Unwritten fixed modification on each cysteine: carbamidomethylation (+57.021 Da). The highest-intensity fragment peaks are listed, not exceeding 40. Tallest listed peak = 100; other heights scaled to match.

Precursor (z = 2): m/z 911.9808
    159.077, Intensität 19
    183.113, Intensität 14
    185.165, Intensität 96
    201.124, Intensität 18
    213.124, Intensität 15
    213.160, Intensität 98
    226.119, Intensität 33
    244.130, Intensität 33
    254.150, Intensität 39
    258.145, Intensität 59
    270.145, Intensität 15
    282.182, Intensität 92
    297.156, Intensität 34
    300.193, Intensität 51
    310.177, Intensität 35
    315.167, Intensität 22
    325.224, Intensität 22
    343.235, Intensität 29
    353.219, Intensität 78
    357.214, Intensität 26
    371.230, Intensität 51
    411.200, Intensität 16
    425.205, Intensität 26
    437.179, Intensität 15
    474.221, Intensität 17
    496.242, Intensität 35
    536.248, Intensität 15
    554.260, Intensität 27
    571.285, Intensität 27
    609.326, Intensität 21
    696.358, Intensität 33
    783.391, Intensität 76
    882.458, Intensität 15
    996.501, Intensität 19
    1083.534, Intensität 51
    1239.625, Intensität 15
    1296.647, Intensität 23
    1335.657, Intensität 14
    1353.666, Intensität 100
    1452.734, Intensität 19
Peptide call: VLSAVGGGVSNVSSLADKY
Assignment confidence: 99%
Chemical formula: C79H131N21O28
Calculated monoisotopic mass: 1821.9472 Da
Mass error: -0.1 ppm
Matched intensity: 79%
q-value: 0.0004
Protein match: Cytochrome b-c1 complex subunit 1, mitochondrial (ucr-1, P98080)
Protein positions: 220-238
Specificity: one end was not made by the enzyme
Order not shown by the fragments: V1-L2, G8-V9, K18-Y19
Ion assignments:
y2 +KY 310.177
y3 +D 425.205
y4 +A 496.242
y5 +L 609.326
y6 +S 696.358
y7 +S 783.391
y8 +V 882.458
y9 +N 996.501
y10 +S 1083.534
y12 +GV 1239.625
y13 +G 1296.647
y14 +G 1353.666
y15 +V 1452.734
b2 +VL 213.160
b3 +S 300.193
b4 +A 371.230
y14-H2O 1335.657
b3-H2O 282.182
b4-H2O 353.219
a2 185.165
a4 343.235
int(SA) 159.077
int(LS-H2O) 183.113
int(LS) 201.124
int(DK) 244.130
int(SAV) 258.145
int(ADK) 315.167

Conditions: Species sampled: Caenorhabditis elegans. Recorded for this sample: strain: syp-4::ha(ie29); gfp::cosa-1(meIs8); genotype: HA-tagged SYP-4, GFP-tagged COSA-1; material: meiotic nuclei from germline; time: young adult (48 hours after L1); medium: peptone-enriched nematode growth medium with E. coli OP50; treatment: bait: anti-HA antibody (SYP-4::HA); extract: anti-HA immunoprecipitation, in-gel digestion. Proteins were subjected to digestion with chymotrypsin.